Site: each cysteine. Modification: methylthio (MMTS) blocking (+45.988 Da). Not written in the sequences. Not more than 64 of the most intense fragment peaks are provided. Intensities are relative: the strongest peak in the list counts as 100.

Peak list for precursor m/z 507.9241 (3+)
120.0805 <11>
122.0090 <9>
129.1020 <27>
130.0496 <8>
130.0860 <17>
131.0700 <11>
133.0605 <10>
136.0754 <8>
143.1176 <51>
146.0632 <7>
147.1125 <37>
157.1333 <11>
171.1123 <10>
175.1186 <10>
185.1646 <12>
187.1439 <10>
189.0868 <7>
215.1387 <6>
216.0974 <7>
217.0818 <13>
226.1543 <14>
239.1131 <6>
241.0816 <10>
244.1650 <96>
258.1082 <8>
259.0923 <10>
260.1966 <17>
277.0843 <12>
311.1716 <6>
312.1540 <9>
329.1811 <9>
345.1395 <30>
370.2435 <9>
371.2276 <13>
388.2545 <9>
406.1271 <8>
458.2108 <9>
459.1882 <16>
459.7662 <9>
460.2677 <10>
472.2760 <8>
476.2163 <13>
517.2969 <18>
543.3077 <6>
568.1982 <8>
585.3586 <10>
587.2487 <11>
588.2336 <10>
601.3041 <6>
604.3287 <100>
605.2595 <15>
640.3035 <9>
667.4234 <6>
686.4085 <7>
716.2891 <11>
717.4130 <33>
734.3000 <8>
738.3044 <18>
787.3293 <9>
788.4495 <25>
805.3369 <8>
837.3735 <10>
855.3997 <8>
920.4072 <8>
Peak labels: 129.10 [y1-H2O]; 130.09 [y1-NH3]; 147.11 [y1]; 189.09 [SE-CO internal]; 216.10 [b2]; 217.08 [SE internal]; 241.08 [EE-H2O internal]; 258.11 [EQ internal]; 259.09 [EE internal]; 260.20 [y2]; 277.08 [M[Oxidation]E internal]; 311.17 [b3-H2O]; 312.15 [b3-NH3]; 329.18 [b3]; 345.14 [SEQ internal]; 370.24 [y3-H2O]; 371.23 [y3-NH3]; 388.25 [y3]; 406.13 [M[Oxidation]EE internal]; 458.21 [b4-H2O]; 459.19 [b4-NH3]; 476.22 [b4]; 517.30 [y4]; 587.25 [b5-H2O]; 588.23 [b5-NH3]; 604.33 [y5]; 605.26 [b5]; 716.29 [b6-H2O]; 717.41 [y6]; 734.30 [b6]; 787.33 [b7-H2O]; 788.45 [y7]; 805.34 [b7]
Rank 1: QSLM[Oxidation]EEALSEQIK
Estimated probability: 90%
Modifications: oxidation on M4; Theoretical neutral mass: 1520.7392 Da; Error: +7.4 ppm; Share of listed intensity explained: 57%; Backbone bonds with an ion: 11 of 12; Neutral mass: 1520.750 Da

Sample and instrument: The sample material stems from Marchantia polymorpha. The proteins underwent trypsin digestion. Setup: Orbitrap Exploris 480, HCD.